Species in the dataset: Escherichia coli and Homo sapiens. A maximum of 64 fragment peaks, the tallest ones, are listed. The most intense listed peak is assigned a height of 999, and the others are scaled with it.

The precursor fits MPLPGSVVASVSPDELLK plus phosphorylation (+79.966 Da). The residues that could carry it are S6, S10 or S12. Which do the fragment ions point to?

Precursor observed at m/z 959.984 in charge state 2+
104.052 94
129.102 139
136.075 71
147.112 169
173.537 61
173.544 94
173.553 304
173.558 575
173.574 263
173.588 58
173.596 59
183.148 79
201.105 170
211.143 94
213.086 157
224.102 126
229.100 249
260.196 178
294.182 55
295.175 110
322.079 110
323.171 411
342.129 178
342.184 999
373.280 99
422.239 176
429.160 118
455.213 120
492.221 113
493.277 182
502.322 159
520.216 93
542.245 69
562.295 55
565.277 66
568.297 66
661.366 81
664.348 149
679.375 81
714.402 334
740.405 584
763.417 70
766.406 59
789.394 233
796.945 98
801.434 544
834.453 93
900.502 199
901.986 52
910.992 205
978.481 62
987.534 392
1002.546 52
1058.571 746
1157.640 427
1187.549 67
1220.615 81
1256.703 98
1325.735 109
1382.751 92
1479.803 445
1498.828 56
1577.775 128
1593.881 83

Assigned site S6: MPLPGS[Phospho]VVASVSPDELLK. Ion(s) y9+ at 987.534, y10+ at 1058.571 and y11+ at 1157.640: match for S6, no match for S10. y7+ at 801.434, y10+ at 1058.571 and y11+ at 1157.640 can be explained by S6 but not by S12.

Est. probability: 99%
Fragment assignments:
y1+: 147.11
y2+: 260.20
y3+: 373.28
y4+: 502.32
y6+: 714.40
y7+: 801.43
y8+: 900.50
y9+: 987.53
y10+: 1058.57
y11+: 1157.64
y12+: 1256.70
y15+: 1577.78
y15++: 789.39
b2+: 229.10
b3+: 342.18
y1-H2O+: 129.10
y13-H3PO4+: 1325.74
y14-H3PO4+: 1382.75
y15-H3PO4+: 1479.80
y15-H3PO4++: 740.41
y16-H3PO4++: 796.95
b6-H3PO4+: 565.28
b7-H3PO4+: 664.35
b8-H3PO4+: 763.42
b9-H3PO4+: 834.45
b12-H2O+: 1187.55
a2+: 201.11
precursor-H3PO4++: 910.99
int(PL-CO): 183.15
int(PL): 211.14
int(PD): 213.09
int(PGS[Phospho]): 322.08
int(PDE): 342.13
int(SPDE): 429.16
int(PDEL): 455.21
int(PGS[Phospho]VV): 520.22
int(PDELL): 568.30
immonium M: 104.05